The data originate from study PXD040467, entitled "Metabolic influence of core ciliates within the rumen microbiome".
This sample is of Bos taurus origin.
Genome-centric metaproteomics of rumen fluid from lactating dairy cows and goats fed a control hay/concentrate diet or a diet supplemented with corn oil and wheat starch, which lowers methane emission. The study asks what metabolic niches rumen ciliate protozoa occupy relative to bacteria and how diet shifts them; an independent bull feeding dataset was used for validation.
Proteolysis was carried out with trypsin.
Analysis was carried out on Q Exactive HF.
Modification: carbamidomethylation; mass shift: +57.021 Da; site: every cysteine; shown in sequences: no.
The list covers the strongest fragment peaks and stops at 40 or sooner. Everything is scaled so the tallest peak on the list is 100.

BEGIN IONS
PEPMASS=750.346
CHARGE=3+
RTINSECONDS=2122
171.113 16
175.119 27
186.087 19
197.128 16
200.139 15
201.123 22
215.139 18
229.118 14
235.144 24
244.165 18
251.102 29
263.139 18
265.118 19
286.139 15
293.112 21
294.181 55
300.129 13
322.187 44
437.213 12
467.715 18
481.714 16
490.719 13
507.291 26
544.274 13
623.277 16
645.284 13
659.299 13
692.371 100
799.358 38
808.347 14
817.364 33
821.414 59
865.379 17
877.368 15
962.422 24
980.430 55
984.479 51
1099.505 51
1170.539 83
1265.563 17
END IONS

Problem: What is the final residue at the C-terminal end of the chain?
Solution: K = lysine.

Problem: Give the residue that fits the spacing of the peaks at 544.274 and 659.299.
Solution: Subtraction gives 115.025, which matches the residue mass of aspartate (D) (115.027).

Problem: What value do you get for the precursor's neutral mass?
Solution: 2248.016 Da; that is (m/z − 1.00728) times 3.

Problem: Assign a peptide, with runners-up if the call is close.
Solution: ATKQDDGTYVADYEGQNVFK
Reliability: probable, 90%

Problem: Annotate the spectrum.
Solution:
171.113 internal VA
186.087 internal GQ
197.128 y3++
235.144 internal YV-CO
263.139 internal YV
265.118 internal TY
286.139 internal VAD
293.112 internal YE
294.181 y2
300.129 internal GQN
481.714 b9-H2O++
490.719 b9++
507.291 y4
544.274 b5
659.299 b6
692.371 y6
799.358 b8-H2O
817.364 b8
821.414 y7
962.422 b9-H2O
980.430 b9
984.479 y8
1099.505 y9
1170.539 y10
1265.563 b12

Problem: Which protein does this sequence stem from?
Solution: Odorant-binding protein (P07435), residues 71 to 90 (other genes whose proteins hold it: 1).

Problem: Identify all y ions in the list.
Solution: y2, y3, y4, y6, y7, y8, y9 and y10.